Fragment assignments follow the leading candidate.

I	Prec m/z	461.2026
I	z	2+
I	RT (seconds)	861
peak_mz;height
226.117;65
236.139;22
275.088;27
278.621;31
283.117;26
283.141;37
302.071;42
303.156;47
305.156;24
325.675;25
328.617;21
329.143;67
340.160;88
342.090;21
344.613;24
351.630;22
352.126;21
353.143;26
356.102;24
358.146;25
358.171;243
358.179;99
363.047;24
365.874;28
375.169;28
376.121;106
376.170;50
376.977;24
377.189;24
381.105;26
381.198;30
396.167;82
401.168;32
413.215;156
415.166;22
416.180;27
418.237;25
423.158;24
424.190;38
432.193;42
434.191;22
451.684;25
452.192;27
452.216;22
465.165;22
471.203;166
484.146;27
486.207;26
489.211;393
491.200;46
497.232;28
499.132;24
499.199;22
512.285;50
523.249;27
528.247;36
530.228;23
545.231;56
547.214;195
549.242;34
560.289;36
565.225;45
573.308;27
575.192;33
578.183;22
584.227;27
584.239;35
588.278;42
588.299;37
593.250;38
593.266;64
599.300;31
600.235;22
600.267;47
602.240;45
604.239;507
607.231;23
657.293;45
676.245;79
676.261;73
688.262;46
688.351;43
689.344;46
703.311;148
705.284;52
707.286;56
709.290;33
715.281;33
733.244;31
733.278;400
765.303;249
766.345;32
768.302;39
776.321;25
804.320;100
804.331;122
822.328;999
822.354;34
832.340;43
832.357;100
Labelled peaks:
y4: 465.17
y5 +K: 593.27
y7 +GD: 765.30
y8 +G: 822.33
b4: 329.14
b6 +KM: 588.28
b7 +D: 703.31
b8 +E: 832.36
y8-H2O: 804.32
a6: 560.29
precursor-H2O 2+: 452.19
internal GGDK: 358.17
internal DKM: 375.17
internal GDKM: 432.19
Top hit: VGGDKMDEA
Confidence: 99%
Molecular formula: C36H60N10O16S
Precursor mass error: -0.3 ppm
Explained intensity: 31%
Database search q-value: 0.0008
Taxon: Caulobacter vibrioides
Order not shown by the fragments: G3-D4

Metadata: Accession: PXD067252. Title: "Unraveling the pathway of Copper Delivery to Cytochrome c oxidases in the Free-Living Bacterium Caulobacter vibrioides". The sample was prepared from Caulobacter vibrioides NA1000. The digest was prepared with trypsin. The mass spectrometer was timsTOF Pro.